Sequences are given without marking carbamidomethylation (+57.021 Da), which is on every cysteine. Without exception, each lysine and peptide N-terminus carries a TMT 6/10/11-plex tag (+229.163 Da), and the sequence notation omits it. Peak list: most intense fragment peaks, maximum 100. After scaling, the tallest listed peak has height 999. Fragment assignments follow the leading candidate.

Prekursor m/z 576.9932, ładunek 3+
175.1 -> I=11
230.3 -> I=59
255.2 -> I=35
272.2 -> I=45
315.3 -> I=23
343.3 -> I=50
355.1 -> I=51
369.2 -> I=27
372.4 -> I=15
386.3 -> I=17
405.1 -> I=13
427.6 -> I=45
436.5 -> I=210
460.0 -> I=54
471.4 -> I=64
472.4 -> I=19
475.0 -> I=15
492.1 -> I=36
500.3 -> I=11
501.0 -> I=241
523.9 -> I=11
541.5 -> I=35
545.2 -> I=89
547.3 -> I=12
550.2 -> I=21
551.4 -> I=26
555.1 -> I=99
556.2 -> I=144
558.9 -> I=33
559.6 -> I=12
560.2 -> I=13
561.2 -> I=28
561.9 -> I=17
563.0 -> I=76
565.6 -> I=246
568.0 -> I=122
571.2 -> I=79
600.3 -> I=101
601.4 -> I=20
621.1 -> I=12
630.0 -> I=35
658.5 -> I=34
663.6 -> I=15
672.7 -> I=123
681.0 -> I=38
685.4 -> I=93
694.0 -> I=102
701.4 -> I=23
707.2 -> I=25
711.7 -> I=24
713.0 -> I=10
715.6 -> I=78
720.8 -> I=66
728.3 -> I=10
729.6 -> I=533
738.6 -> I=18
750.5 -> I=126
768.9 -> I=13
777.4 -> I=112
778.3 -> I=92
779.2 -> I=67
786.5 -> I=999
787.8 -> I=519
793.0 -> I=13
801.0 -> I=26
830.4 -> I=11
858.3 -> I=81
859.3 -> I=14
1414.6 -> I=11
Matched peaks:
272.2	y2
436.5	y5^2
501.0	y6^2
565.6	y7^2
630.0	y8^2
694.0	y9^2
343.3	b1
471.4	b2
600.3	b3
858.3	b5
672.7	b7^2
729.6	b8^2
255.2	y2-NH3
369.2	y3-NH3
556.2	y7-H2O^2
315.3	a1
701.4	a4
571.2	precursor-H2O^3
472.4	b2 iso1
601.4	b3 iso1
859.3	b5 iso1
Rank 1: LQEEEQKNPR
Assignment confidence: 0.99
Close rivals: n/a
Molecular formula: C68[13C]8H127N19[15N]2O24
Precursor mass error: +0.3 ppm
Share of listed intensity explained: 40%
Bond coverage: 7 of 9
Protein: Vang-like protein 2 (VANGL2, Q9ULK5)
Protein positions: 373-382
Taxon: Homo sapiens
Order taken from the database: Q6-K7, P9-R10

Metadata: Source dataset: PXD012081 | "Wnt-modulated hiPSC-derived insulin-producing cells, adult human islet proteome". Source organism: Homo sapiens. Sample conditions: run type: fraction series; material: hiPSC-derived pancreatic endocrine cells and adult pancreatic islets (mixed in TMT pool); extract: basic pH reversed-phase peptide fraction. The sample was digested using trypsin. Spectra were acquired by CID fragmentation; the instrument was Orbitrap Fusion. Fragment masses are of low resolution, good to about 0.5 m/z.